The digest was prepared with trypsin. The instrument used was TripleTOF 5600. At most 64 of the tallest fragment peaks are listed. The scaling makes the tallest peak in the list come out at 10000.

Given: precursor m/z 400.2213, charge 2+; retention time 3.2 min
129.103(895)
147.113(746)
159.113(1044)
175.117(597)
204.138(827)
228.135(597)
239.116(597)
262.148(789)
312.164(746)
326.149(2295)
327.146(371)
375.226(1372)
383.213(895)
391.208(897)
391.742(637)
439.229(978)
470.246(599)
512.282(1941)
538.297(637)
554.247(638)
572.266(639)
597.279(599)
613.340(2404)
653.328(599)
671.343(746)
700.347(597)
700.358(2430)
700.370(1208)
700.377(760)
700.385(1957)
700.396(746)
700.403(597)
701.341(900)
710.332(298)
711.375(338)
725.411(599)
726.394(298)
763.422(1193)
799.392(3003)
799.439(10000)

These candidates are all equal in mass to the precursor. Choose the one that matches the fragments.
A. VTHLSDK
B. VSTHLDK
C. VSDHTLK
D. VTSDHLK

The answer is B, VSTHLDK.

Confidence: 0.99
Assignments: 147.11 is y1 | 375.23 is y3 | 512.28 is y4 | 613.34 is y5 | 700.36 is y6 | 538.30 is b5 | 653.33 is b6 | 129.10 is y1-H2O | 159.11 is a2 | 391.21 is precursor-H2O++ | 799.44 is precursor | 326.15 is internal STH | 439.23 is internal STHL